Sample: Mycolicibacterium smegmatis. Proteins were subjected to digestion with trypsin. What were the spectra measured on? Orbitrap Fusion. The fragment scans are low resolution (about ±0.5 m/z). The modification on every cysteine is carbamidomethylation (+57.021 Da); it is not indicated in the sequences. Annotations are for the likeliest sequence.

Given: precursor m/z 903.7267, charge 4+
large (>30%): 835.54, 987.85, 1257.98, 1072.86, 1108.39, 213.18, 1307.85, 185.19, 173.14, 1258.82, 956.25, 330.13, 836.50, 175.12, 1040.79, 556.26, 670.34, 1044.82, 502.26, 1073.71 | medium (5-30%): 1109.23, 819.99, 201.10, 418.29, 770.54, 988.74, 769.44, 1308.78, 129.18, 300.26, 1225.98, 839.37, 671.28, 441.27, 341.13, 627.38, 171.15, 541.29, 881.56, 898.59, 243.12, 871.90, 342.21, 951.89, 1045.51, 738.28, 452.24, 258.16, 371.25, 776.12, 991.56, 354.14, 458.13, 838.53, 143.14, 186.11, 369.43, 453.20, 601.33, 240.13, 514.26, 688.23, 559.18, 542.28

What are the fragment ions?
175.12: y(1); 502.26: y(4); 601.33: y(5); 738.28: y(6); 835.54: y(7); 418.29: y(7)^2+; 991.56: y(9); 770.54: y(14)^2+; 951.89: y(17)^2+; 987.85: y(18)^2+; 1072.86: y(20)^2+; 1108.39: y(21)^2+; 1257.98: y(25)^2+; 871.90: y(26)^3+; 201.10: b(2); 330.13: b(3); 458.13: b(4); 559.18: b(5); 688.23: b(6); 441.27: b(4)-NH3; 541.29: b(5)-H2O; 769.44: b(7)-H2O; 173.14: a(2); 819.99: b(17)^2+ or y(24)^3+; 836.50: y(7) isotope

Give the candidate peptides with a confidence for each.
SIEQTEVLVVGGGQAGIAM[+15.9949]SEHLGLQGVPHVVVER (confidence 0.99)

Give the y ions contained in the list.
y1, y4, y5, y6, y7, y9, y14, y17, y18, y20, y21, y25 and y26.

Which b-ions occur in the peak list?
b2, b3, b4, b5 and b6.